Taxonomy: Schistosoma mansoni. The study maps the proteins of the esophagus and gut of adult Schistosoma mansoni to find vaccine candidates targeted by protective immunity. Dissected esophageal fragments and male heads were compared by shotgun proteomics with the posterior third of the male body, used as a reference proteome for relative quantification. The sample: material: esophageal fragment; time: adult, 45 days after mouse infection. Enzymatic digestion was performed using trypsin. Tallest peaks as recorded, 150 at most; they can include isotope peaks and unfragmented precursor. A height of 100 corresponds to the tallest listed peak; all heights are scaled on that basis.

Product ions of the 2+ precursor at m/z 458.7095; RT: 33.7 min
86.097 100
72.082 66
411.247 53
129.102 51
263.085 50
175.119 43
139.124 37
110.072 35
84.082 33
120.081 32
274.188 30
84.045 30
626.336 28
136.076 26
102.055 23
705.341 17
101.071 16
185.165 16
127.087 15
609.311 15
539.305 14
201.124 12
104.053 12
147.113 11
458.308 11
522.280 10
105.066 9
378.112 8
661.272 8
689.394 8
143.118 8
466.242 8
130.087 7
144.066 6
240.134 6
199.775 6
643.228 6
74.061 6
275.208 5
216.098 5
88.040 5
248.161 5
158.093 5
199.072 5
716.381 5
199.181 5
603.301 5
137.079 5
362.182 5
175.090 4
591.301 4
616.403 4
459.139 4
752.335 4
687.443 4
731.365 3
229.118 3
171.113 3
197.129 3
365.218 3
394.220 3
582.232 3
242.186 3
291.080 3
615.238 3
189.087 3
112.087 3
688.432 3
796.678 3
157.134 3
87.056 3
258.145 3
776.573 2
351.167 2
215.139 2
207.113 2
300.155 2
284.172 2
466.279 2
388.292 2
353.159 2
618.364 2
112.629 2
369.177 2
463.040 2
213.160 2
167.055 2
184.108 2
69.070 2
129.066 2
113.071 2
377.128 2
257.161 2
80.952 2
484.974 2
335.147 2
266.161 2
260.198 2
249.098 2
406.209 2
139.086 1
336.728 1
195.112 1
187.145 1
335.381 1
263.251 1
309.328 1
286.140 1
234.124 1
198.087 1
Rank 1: C[Pyro-carbamidomethyl]FSQHVR
Estimated confidence: more likely than not, 75%
Alternative assignments: another sequence or form (less likely, 25%)
Matched peaks: y1 at 175.12; y2 at 274.19; y3 at 411.25; y4 at 539.31; y5 at 626.34; b2 at 291.08; b3 at 378.11; b5 at 643.23; y1-NH3 at 158.09; y2-NH3 at 257.16; y3-NH3 at 394.22; y4-NH3 at 522.28; y5-NH3 at 609.31; a2 at 263.09; a5 at 615.24; SQH-H2O internal at 335.15; SQH internal at 353.16; imm(V) at 72.08; imm(Q-NH3) at 84.05; imm(Q) at 101.07; imm(H) at 110.07; imm(R-NH3) at 112.09; imm(F) at 120.08